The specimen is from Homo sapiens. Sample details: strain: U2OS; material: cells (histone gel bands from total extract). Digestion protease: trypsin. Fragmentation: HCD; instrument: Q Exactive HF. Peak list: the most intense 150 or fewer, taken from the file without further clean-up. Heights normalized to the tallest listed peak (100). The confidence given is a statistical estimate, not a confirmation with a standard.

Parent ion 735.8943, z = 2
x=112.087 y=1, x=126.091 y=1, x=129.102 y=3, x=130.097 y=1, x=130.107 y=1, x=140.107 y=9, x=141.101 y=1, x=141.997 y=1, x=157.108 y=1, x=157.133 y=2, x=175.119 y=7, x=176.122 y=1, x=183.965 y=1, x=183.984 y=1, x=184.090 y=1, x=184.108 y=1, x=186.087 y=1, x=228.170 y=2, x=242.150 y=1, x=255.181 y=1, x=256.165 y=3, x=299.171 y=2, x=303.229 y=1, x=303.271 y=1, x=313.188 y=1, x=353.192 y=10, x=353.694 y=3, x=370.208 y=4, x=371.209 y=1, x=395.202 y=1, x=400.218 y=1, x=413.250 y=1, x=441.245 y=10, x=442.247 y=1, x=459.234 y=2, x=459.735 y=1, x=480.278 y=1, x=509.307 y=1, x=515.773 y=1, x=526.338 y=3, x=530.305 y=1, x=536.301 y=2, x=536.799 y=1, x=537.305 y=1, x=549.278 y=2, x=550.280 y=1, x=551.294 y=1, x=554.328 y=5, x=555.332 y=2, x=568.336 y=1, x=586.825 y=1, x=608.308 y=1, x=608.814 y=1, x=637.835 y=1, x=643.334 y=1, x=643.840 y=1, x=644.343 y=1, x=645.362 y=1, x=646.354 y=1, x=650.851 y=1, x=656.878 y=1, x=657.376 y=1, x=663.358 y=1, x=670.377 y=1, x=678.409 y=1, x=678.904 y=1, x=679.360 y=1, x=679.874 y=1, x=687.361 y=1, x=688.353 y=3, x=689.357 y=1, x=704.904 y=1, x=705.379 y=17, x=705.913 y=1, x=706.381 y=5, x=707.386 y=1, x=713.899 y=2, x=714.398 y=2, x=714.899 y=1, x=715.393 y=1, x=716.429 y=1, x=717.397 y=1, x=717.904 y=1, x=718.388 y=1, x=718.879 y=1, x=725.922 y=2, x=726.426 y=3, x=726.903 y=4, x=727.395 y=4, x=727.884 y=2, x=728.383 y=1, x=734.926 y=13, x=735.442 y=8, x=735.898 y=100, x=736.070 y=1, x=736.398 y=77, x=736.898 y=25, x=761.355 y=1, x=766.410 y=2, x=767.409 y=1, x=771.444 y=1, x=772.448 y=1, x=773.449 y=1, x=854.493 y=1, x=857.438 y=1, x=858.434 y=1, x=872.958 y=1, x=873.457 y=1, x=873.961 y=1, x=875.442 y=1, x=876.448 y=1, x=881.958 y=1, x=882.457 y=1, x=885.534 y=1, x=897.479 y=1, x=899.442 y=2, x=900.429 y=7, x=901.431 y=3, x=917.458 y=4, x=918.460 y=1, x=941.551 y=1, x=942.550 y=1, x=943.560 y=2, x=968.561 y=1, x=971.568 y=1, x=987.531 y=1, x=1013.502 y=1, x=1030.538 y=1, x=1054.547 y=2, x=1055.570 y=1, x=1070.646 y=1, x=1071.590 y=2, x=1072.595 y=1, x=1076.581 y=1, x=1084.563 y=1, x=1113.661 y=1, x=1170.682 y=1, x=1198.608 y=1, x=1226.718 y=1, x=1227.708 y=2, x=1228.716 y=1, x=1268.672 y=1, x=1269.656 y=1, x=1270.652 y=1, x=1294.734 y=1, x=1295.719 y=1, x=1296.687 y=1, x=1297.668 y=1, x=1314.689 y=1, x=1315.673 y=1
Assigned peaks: y1 at 175.12 | y3 at 395.20 | y6 at 705.38 | y6++ at 353.19 | y8 at 917.46 | y8++ at 459.23 | y9 at 1030.54 | y9++ at 515.77 | y10++ at 551.29 | y11++ at 608.31 | y12++ at 643.84 | b2 at 256.17 | b3 at 370.21 | b4 at 441.25 | b5 at 554.33 | b7 at 766.41 | b10 at 1076.58 | y1-H2O at 157.11 | y6-NH3 at 688.35 | y8-H2O at 899.44 | y8-NH3 at 900.43 | y9-NH3 at 1013.50 | y10-NH3 at 1084.56 | y11-NH3 at 1198.61 | a1 at 157.13 | a2 at 228.17 | a4 at 413.25 | a5 at 526.34 | p++ at 735.90 | internal-AN at 186.09 | internal-NAI at 299.17 | imm. R-NH3 at 112.09 | y1 M+1 at 176.12 | y6++ M+1 at 353.69 | b3 M+1 at 371.21 | b4 M+1 at 442.25 | y8++ M+1 at 459.74 | b5 M+1 at 555.33 | y11++ M+1 at 608.81 | y6-NH3 M+1 at 689.36 | y6 M+1 at 706.38 | y6 M+2 at 707.39 | p++ M+1 at 736.40 | p++ M+2 at 736.90 | b7 M+1 at 767.41 | y8-NH3 M+1 at 901.43 | y8 M+1 at 918.46
Top hit: K[+56.0262]ANAIPDGPRGYR
How sure: high, 90%
Modifications: propionylation on K1
Molecular formula: C64H103N21O19
Mass error: +0.1 ppm
Matched intensity: 71%
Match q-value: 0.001
Source protein: Tyrosine--tRNA ligase, mitochondrial (YARS2, Q9Y2Z4)
Protein positions: 415-427